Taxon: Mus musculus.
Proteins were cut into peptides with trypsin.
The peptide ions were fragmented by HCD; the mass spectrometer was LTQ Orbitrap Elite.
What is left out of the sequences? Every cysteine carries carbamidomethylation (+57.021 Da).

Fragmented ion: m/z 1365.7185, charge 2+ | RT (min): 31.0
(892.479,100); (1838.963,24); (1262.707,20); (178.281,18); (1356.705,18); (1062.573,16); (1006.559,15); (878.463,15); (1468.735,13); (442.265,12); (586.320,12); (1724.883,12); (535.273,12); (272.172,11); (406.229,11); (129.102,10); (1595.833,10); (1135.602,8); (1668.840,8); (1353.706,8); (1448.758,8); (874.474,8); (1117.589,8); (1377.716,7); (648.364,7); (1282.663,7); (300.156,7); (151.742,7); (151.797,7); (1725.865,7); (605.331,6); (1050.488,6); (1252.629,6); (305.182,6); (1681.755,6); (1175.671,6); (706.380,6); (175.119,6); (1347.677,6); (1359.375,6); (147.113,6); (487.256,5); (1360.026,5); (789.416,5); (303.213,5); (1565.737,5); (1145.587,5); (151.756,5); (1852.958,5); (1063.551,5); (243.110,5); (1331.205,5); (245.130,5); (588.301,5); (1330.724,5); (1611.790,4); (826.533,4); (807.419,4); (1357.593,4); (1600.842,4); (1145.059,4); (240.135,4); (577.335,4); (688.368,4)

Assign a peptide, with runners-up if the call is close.
KVVDYTTAKEFADSLGIPFLETSAK
Estimated confidence: near certain, 99%

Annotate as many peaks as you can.
y8 (892.479), b17 (1838.963), y12 (1262.707), parent-H2O 2+ (1356.705), y10 (1062.573), b9 (1006.559), b8 (878.463), b13 (1468.735), b4 (442.265), y16 (1724.883), y5 (535.273), y4 (406.229), y1-H2O (129.102), y15 (1595.833), b10 (1135.602), b15 (1668.840), b12 (1353.706), y14 (1448.758), y8-H2O (874.474), b10-H2O (1117.589), y13 (1377.716), y6 (648.364), b11 (1282.663), b16 (1725.865), b5 (605.331), y3 (305.182), y11 (1175.671), b6 (706.380), y1 (147.113), internal-PFLE (487.256), b7-H2O (789.416), y17 (1852.958), y20 2+ (1063.551), internal-PF (245.130), b5-NH3 (588.301), b7 (807.419), a5 (577.335), b6-H2O (688.368)
Probably mixed in: CTYVVLDEADRMIDMGFEPDVQK, 2+, precursor 1366.13. Ions: y5 (586.320), y9 (1050.488), y13 (1565.737), b14 (1681.755)